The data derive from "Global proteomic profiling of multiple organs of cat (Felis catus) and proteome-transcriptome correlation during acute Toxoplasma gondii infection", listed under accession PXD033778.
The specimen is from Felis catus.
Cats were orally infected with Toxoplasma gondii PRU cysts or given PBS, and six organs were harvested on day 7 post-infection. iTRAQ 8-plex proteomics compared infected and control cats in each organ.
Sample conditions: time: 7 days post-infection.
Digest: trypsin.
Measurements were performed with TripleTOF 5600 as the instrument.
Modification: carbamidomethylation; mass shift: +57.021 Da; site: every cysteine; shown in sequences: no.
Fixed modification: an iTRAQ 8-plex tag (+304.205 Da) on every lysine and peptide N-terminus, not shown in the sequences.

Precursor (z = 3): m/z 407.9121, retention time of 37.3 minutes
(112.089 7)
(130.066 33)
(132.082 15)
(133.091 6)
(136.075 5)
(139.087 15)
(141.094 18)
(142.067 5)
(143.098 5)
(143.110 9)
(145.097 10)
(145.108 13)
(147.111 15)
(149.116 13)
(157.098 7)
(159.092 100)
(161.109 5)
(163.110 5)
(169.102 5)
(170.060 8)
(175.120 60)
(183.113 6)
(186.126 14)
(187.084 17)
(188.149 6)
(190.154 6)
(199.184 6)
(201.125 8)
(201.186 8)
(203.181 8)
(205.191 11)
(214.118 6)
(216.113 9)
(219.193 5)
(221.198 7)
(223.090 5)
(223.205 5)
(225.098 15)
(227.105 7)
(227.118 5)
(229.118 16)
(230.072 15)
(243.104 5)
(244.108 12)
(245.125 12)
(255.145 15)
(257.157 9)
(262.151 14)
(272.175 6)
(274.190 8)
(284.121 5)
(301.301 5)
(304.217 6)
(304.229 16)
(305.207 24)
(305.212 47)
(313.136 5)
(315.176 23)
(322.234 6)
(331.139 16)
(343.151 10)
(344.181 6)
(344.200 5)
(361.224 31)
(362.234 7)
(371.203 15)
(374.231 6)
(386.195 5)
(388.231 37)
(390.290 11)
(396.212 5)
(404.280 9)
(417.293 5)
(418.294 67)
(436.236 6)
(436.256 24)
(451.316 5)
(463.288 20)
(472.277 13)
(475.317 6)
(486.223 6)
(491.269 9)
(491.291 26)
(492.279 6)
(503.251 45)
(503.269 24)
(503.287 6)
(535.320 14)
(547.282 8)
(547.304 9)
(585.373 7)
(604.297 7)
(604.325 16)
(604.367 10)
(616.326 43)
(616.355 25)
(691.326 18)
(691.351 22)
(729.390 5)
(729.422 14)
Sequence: LISGWVSR (0.99)
Elemental formula: C49[13C]7H92N15[15N]O14
Calculated monoisotopic mass: 1220.7184 Da
Matched intensity: 25%
Bonds covered: 7 of 7
Species: Felis catus
Fragment matches: immonium W 159.092, b1+ 418.294, y1+ 175.120, y3+ 361.224, y6+ 691.351, y5+ 604.325, y2+ 262.151, y2-NH3+ 245.125, y4+ 547.304, immonium R-NH3 112.089, y3-NH3+ 344.200